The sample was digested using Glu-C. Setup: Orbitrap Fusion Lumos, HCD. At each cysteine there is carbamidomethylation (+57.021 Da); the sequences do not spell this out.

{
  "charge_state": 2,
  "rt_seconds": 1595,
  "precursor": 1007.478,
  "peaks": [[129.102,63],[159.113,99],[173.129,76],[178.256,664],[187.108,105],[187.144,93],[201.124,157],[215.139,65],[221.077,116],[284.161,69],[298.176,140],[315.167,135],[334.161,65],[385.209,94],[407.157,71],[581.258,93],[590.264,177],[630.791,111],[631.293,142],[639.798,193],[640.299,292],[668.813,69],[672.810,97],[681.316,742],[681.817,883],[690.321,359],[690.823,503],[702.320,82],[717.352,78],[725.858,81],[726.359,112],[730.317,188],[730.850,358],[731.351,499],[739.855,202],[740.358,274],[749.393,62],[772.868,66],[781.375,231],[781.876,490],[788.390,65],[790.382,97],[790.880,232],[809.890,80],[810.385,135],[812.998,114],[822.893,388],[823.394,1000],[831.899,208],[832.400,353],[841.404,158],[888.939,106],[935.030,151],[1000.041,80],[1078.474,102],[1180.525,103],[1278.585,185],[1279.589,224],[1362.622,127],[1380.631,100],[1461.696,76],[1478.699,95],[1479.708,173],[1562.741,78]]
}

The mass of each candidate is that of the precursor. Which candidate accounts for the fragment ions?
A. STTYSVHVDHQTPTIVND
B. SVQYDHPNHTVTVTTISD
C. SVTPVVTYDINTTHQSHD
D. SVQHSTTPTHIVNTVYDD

Answer: B, SVQYDHPNHTVTVTTISD. Matched b and y ions stand at 1 for A, 13 for B, 2 for C and 5 for D.

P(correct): 99%
Explained peaks: a2 = 159.113, internal TV-28 = 173.129, b2 = 187.108, internal TI-28 = 187.144, internal TV = 201.124, internal TI = 215.139, y2 = 221.077, b3 = 315.167, y3 = 334.161, internal QYD = 407.157, b10-18(2+) = 581.258, b10(2+) = 590.264, b11-18(2+) = 630.791, b11-18(2+) iso1 = 631.293, b11(2+) = 639.798, b11(2+) iso1 = 640.299, b12-18(2+) = 681.316, b12-18(2+) iso1 = 681.817, b12(2+) = 690.321, b12(2+) iso1 = 690.823, a6 = 702.320, b6 = 730.317, b13-18(2+) = 730.850, b13-18(2+) iso1 = 731.351, b13(2+) = 739.855, b13(2+) iso1 = 740.358, b14-18(2+) = 781.375, b14(2+) = 790.382, b15-18(2+) = 831.899, b15-18(2+) iso1 = 832.400, b16-17(2+) = 888.939, b9 = 1078.474, b11 = 1278.585, b11 iso1 = 1279.589, b13 = 1478.699